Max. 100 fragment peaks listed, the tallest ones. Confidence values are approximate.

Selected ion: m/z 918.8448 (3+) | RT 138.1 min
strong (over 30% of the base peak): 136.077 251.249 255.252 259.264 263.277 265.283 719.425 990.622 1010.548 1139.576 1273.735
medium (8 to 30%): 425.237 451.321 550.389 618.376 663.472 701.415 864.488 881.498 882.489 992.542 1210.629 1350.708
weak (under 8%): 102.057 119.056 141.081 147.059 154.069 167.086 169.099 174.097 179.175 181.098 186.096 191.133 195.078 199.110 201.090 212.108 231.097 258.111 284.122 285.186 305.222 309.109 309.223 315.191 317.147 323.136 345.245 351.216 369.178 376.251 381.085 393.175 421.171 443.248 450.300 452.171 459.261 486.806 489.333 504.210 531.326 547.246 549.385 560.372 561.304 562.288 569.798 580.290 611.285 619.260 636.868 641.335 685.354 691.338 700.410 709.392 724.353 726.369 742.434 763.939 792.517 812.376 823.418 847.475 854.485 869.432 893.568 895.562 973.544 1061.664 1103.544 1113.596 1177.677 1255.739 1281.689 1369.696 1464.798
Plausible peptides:
  [+304.2071]-AIETYQEAASLPDAPTELVK[+304.2071], 99%
Formula: C111[13C]14H202N24[15N]4O40; Theoretical neutral mass: 2753.4984 Da; Share of listed intensity explained: 47%; Bonds covered: 15 of 19; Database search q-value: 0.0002
Peak annotations:
136.077: Y immonium
1273.735: y9
990.622: y6
1010.548: b6
719.425: b4
882.489: b5
618.376: b3
1210.629: b8
550.389: y2
451.321: y1
663.472: y3
992.542: b6-H2O
864.488: b5-H2O
701.415: b4-H2O
181.098: internal PT-H2O
376.251: b1
489.333: b2
169.099: internal AP
284.122: internal PDA
792.517: y4
893.568: y5
258.111: internal QE
1061.664: y7
421.171: internal YQE
199.110: internal PT
393.175: internal TYQ
763.939: y12-H2O^2
231.097: internal ET
486.806: y6-H2O^2
531.326: y7^2
443.248: internal TELV

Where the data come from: The biological source of the sample is Cricetulus griseus. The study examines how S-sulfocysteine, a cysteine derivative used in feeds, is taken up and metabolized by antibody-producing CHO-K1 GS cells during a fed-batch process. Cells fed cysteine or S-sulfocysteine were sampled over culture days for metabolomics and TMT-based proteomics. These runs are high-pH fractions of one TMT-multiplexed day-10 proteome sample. Recorded for this sample: run type: fraction series; strain: CHO-K1 GS; material: cells; extract: tryptic peptides, high pH reversed-phase fraction; fraction: fraction 2. Proteolytic enzyme: trypsin. The instrument was timsTOF Pro.